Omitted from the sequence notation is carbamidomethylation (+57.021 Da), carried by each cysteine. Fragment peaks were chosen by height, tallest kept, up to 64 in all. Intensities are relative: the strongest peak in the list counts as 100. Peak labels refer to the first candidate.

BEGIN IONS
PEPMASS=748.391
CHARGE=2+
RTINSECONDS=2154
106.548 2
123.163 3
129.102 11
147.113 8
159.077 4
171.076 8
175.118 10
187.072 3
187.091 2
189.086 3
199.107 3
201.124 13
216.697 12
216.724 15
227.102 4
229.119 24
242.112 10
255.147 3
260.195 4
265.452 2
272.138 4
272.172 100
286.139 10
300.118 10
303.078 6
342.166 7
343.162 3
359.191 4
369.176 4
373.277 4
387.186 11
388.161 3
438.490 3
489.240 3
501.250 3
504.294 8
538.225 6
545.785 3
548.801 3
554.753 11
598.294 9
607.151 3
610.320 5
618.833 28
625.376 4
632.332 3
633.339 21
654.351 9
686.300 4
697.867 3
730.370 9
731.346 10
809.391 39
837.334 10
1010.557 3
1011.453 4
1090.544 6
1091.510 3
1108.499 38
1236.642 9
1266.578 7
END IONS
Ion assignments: y1 = 147.11, y2 = 260.20, y3 = 373.28, y5 = 625.38, y8 = 1010.56, y10 = 1236.64, y10^2 = 618.83, y11^2 = 654.35, y12^2 = 697.87, b2 = 189.09, y1-H2O = 129.10, y10-NH3^2 = 610.32, b2-H2O = 171.08, b3-H2O = 242.11
Rank 1: TSAPEEQKHDLLK
Match probability: 99%
PTMs: none
Bond coverage: 8 of 12
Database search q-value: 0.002
Protein match: Protein piccolo (PCLO, Q9Y6V0)
Observed mass: 1494.767 Da
Residues the ladder does not order: P4-E5, E6-K8, H9-D10
Apparently also in the isolation window: VEGTPSDPNPNDPR [z=2] - y1 = 175.12, b2 = 229.12, y2 = 272.17, b3 = 286.14, b4 = 387.19, y5 = 598.29, b7 = 686.30, y7 = 809.39, y10 = 1108.50

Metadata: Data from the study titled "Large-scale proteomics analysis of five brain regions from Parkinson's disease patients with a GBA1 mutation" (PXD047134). Source species: Homo sapiens. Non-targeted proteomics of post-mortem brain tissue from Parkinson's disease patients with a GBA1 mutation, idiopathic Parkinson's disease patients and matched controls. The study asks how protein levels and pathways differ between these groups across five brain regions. Cleavage enzyme: trypsin. Which instrument and fragmentation? Q Exactive HF and HCD.